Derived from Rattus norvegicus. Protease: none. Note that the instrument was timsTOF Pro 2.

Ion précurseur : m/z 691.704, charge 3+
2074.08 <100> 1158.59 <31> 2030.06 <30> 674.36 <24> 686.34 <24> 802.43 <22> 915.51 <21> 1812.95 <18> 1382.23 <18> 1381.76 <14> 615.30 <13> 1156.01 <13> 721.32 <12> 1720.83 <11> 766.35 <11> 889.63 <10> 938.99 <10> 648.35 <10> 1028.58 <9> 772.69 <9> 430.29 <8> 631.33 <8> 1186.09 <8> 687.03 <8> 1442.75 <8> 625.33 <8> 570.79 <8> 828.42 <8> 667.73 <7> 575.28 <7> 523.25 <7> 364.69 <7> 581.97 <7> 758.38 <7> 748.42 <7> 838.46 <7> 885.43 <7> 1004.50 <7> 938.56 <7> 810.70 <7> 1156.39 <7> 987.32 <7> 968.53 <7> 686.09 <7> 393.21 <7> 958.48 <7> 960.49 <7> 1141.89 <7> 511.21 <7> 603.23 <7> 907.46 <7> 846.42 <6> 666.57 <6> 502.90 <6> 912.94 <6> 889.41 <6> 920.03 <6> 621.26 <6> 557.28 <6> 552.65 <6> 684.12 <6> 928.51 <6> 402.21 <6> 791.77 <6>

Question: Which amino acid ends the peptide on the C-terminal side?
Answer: Lysine, i.e. K.

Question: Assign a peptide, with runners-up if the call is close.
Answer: GKKETSPETSLIQDEVALK (prob. 99%)

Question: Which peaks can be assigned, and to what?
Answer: 430.29 (y4) | 674.36 (y6 +DE) | 802.43 (y7 +Q) | 915.51 (y8 +I) | 1028.58 (y9 +L) | 1442.75 (y13) | 631.33 (b6) | 364.69 (b7²⁺ +P) | 958.48 (b9 +ET) | 523.25 (b10²⁺ +S) | 1158.59 (b11 +L) | 907.46 (b17²⁺) | 393.21 (y7-NH3²⁺) | 570.79 (b11-H2O²⁺) | 1381.76 (b13-H2O)